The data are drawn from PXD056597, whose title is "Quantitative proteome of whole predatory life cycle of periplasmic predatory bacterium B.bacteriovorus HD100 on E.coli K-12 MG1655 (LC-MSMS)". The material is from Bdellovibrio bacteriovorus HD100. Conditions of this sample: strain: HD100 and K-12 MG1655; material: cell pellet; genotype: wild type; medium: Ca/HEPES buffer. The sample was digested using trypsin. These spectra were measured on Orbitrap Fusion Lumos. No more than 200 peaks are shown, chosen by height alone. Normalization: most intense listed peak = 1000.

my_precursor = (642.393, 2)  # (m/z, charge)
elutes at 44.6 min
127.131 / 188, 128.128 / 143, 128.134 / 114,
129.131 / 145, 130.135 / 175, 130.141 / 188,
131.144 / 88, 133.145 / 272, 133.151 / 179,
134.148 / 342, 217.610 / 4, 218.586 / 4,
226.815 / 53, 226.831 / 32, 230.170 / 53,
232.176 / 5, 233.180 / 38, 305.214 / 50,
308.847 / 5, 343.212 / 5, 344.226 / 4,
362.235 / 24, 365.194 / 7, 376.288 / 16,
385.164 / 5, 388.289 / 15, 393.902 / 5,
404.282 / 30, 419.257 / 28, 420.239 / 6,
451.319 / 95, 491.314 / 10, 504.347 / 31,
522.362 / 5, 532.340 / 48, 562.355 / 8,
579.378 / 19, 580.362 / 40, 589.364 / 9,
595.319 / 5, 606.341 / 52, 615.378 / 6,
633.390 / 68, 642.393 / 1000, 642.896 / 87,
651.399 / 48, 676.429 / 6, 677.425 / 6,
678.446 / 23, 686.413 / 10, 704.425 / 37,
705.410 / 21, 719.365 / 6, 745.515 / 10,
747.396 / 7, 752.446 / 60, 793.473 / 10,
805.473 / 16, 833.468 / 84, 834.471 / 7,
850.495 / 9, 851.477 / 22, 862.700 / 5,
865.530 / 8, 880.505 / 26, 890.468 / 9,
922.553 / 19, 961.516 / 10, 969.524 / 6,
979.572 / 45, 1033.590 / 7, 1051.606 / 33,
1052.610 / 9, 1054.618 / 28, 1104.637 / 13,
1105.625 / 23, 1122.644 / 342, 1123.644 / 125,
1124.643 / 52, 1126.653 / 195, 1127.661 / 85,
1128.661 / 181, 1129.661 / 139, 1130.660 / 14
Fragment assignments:
451.319  y(1) +K(+304.21)
580.362  y(2) +E
651.399  y(3) +A
752.446  y(4) +T
865.530  y(5) +I
922.553  y(6) +G
362.235  b(1) +(+304.21)-G
419.257  b(2) +G
532.340  b(3) +I
633.390  b(4) +T
704.425  b(5) +A
833.468  b(6) +E
562.355  y(2)-H2O
615.378  b(4)-H2O
686.413  b(5)-H2O
504.347  a(3)
676.429  a(5)
805.473  a(6)
642.393  p^2+
305.214  whole tag
127.131  reporter
128.128  reporter
128.134  reporter
129.131  reporter
130.135  reporter
130.141  reporter
131.144  reporter
133.145  reporter
133.151  reporter
134.148  reporter
642.896  p^2+ iso1
834.471  b(6) iso1
Suggested sequence: (+304.21)-GGITAEK(+304.21), probability 99%
Calculated monoisotopic mass: 1282.7742 Da; Neutral mass: 1282.771 Da; Order not shown by the fragments: none